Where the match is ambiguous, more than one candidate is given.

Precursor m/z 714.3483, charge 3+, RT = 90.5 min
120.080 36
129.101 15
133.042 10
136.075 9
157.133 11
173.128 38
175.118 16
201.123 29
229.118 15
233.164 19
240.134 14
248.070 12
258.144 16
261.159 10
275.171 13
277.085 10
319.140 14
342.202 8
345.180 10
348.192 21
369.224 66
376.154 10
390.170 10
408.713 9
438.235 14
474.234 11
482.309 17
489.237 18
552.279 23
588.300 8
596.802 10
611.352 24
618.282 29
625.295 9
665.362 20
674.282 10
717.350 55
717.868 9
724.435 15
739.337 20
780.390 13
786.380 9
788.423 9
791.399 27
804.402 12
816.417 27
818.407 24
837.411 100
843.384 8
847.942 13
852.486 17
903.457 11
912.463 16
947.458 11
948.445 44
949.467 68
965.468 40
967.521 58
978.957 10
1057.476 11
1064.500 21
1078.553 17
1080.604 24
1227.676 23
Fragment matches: y1-H2O at 129.101 | immonium C(cam) at 133.042 | immonium Y at 136.075 | a2 at 201.123 | b2 at 229.118 | y2-NH3 at 258.144 | y2 at 275.171 | b3 at 342.202 | int M(+15.99)EV at 376.154 | int ELM(+15.99) at 390.170 | y3 at 438.235 | y8-H2O++ at 474.234 | b4 at 489.237 | y4 at 552.279 | b5 at 618.282 | y5 at 665.362 | b6 at 717.350 | y6 at 780.390 | a7 at 788.423 | b7 at 816.417 | y7 at 837.411 | b8 at 903.457 | y8-H2O at 947.458 | y8-NH3 at 948.445 | y8 at 965.468 | y9 at 1078.553
Top hit: VELM(+15.99)EVVSC(+57.02)LQGDINYQK
Confidence: 99%
Molecular formula: C91H149N23O32S2 | Calculated mass: 2140.0180 Da | Mass error: +2.3 ppm | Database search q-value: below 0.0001 | Protein's organism: Pisum sativum | Neutral mass: 2140.023 Da

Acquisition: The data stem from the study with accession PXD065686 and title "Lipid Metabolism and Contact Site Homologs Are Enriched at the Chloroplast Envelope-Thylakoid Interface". organism=Lathyrus oleraceus. Conditions of this sample: material: chloroplast membrane fraction; extract: sucrose gradient membrane fraction, in-gel tryptic digest. The peptides come from proteins digested with trypsin. MS instrument: Orbitrap Eclipse.